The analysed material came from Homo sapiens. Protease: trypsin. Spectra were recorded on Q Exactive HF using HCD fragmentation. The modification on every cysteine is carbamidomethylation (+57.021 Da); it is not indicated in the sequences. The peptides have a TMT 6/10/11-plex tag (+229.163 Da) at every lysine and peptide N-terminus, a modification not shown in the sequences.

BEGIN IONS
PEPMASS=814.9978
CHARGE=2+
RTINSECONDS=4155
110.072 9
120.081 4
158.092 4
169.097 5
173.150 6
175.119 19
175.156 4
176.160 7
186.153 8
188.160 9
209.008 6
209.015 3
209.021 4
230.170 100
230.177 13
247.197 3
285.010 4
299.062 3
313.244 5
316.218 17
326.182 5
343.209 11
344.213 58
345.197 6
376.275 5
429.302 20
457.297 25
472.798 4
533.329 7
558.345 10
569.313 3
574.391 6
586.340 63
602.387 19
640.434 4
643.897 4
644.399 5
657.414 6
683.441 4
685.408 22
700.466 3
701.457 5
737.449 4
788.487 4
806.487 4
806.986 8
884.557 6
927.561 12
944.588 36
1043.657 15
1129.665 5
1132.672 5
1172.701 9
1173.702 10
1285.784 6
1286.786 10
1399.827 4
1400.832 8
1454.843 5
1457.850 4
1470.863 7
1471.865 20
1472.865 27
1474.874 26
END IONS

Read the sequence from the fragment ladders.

For the precursor at m/z 814.9978 in charge state 2+, the neutral mass is 1627.981 Da.

y series | from C-terminus | start H2O + H+ (19.018):
y1 175.119: +156.101 = R
y3 343.209: +168.090 = a gap that fits A + P (order open)
y4 700.466: +357.257 = K(+229.16)
y6 944.588: +244.122 = a gap that fits F + P, or L/I + M (order open)
y7 1043.657: +99.069 = V
y8 1172.701: +129.044 = E
y9 1285.784: +113.083 = L/I
Step from the last y ion to MH+: 343.20 = N with the terminal +229.16

Beginning at a proton (1.007), read the b ions from the N-terminus:
b1 344.213: +343.206 = N with the terminal +229.16
b2 457.297: +113.084 = L/I
b3 586.340: +129.043 = E
b4 685.408: +99.068 = V
b 1286.786: +601.378 = residues left unassigned
Difference between MH+ less water and the last b ion: 324.19 = residues left unassigned

The steps fix NLEV{244.122}K{168.090}R, where a mass stands for residues that they leave open. Mass does not tell L from I, so L stands for either.

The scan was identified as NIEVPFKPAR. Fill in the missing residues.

- PF: calculated 244.121, observed 244.122
- PA: calculated 168.090, observed 168.090
The whole peptide comes to 1627.982 Da, against 1627.981 measured.

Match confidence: very high, 99%
Ion assignments: 120.081: Imm-F, 158.092: y1-NH3, 169.097: internal PA, 175.119: y1, 230.170: cleaved tag, 316.218: a1, 326.182: y3-NH3, 343.209: y3, 344.213: b1, 429.302: a2, 457.297: b2, 472.798: y6²⁺, 558.345: a3, 569.313: b3-NH3, 586.340: b3, 602.387: internal PFK, 643.897: b7²⁺, 644.399: b7²⁺ M+1, 657.414: a4, 683.441: y4-NH3, 685.408: b4, 700.466: y4, 701.457: internal VPFK, 806.487: parent-NH3²⁺, 806.986: parent-NH3²⁺ M+1, 927.561: y6-NH3, 944.588: y6, 1043.657: y7, 1172.701: y8, 1173.702: y8 M+1, 1285.784: y9, 1286.786: b7